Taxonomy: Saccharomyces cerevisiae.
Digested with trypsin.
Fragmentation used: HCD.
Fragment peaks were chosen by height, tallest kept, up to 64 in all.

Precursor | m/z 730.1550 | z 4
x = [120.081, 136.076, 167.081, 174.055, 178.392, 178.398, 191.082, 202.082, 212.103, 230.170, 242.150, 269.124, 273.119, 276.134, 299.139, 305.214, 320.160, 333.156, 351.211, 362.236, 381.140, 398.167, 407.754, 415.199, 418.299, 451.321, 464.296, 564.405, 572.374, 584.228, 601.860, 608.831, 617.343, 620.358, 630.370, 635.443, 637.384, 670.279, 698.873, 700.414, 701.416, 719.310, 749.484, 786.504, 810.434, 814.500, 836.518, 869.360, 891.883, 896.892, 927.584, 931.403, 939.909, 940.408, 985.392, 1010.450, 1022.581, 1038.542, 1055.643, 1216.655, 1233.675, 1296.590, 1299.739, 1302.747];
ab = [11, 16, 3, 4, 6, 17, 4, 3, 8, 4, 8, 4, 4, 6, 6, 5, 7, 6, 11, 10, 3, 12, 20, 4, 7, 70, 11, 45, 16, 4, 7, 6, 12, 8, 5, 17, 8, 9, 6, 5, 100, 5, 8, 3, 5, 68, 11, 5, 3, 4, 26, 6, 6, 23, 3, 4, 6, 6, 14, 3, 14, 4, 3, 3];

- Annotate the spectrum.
  y1 (451.321) | y2 (564.405) | y3 (635.443) | y4 (749.484) | y5 (836.518) | y7 (1022.581) | y9 (1233.675) | y9++ (617.343) | y10++ (698.873) | b1 (362.236) | b3 (572.374) | b4 (701.416) | b5 (814.500) | b6 (927.584) | b7 (1055.643) | y9-NH3 (1216.655) | y9-NH3++ (608.831) | a5 (786.504) | internal SN (202.082) | internal PN (212.103) | internal LQ (242.150) | internal PNG (269.124) | internal SNA (273.119) | internal QF (276.134) | internal GVY (320.160) | internal QFG (333.156) | internal PNGE (398.167) | imm F (120.081) | imm Y (136.076) | whole tag (305.214)

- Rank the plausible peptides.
  [TMTpro]-GPIELLQFGVYYPNGESNALK[TMTpro]
Assignment confidence: almost certain, 99%

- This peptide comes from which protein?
  Probable circularly permuted 1,3-beta-glucanase TOS1 (TOS1, P38288), residues 88 to 108.

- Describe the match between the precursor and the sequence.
  A theoretical m/z of 730.1543 puts the error at +0.9 ppm.

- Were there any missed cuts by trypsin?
  Zero missed sites.

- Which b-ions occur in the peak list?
  b1, b3, b4, b5, b6 and b7.